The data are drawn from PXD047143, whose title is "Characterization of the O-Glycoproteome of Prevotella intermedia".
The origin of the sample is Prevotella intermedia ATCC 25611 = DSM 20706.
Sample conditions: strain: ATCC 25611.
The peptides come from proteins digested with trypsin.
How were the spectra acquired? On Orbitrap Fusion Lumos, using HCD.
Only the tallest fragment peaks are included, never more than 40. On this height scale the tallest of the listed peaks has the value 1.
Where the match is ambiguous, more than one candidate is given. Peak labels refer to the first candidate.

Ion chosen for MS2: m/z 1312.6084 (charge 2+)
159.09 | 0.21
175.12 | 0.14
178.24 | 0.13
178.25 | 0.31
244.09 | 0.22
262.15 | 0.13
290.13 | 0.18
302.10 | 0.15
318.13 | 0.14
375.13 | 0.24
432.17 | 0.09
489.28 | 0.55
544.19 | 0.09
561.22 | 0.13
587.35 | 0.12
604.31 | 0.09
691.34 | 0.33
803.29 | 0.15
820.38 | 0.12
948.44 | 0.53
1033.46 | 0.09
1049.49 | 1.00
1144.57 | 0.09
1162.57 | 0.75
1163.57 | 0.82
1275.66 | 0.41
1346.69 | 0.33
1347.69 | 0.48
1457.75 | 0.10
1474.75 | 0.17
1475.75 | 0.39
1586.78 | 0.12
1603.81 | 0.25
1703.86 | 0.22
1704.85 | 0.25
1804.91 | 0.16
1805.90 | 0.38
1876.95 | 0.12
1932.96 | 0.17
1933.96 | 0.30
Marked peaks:
175.12 → y1
262.15 → y2
489.28 → y4
604.31 → y5
691.34 → y6
820.38 → y7
948.44 → y9
1049.49 → y10
1162.57 → y11
1275.66 → y12
1346.69 → y13
1474.75 → y14
1703.86 → y16
1804.91 → y17
1932.96 → y19
318.13 → b2
432.17 → b3
561.22 → b4
1144.57 → y11-H2O
544.19 → b4-NH3
803.29 → b7-NH3
290.13 → a2
244.09 → internal NE
375.13 → internal MNE
159.09 → imm. W
1163.57 → y11 13C
1347.69 → y13 13C
1704.85 → y16 13C
1933.96 → y19 13C
Top hit: WMNEMGATTQQAIITGAESDNISR
Posterior probability: 0.50
Competing matches: WMNEMGATTQQAIITGAESDNLSR (0.50)
Mass alone cannot separate the I and L versions.
Precursor neutral mass: 2623.202 Da